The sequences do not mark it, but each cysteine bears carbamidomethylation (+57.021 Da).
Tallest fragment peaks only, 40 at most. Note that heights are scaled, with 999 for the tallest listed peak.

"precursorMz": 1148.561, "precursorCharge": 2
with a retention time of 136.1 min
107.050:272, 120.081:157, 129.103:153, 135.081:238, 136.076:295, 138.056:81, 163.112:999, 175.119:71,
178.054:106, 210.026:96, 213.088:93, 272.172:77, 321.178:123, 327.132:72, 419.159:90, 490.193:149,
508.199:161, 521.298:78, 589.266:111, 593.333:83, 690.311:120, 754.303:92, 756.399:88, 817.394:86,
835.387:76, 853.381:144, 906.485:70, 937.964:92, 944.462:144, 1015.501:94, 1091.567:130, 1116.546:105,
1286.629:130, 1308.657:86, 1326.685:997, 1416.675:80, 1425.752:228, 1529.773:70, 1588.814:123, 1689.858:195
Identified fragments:
y1-H2O	129.103
imm(Y)	136.076
b4-H2O	419.159
b5-H2O	490.193
b5	508.199
b6-H2O	589.266
y5	593.333
b7-H2O	690.311
y6	756.399
b8-H2O	853.381
y8	944.462
y9	1015.501
y10	1116.546
y12	1326.685
y13	1425.752
y14	1588.814
y15	1689.858
Peptide candidates:
1) DGTYAVTYVPLTAGMYTLTMK - confident, 99%
Elemental formula: C104H162N22O32S2
Matched intensity: 49%
Bonds covered: 10 of 20
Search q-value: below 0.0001
Neutral mass: 2295.107 Da
Order not shown by the fragments: D1-A5, P10-L11, G14-M15, T17-K21

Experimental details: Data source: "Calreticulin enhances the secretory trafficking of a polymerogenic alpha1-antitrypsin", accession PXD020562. The sample under study is from Homo sapiens. Recorded for this sample: strain: Huh7.5; material: hepatoma cells; treatment: transfected with eYFP-ATZ; extract: GFP-Trap pull-down of eYFP-ATZ. For digestion, trypsin was used. Fragmentation used: HCD.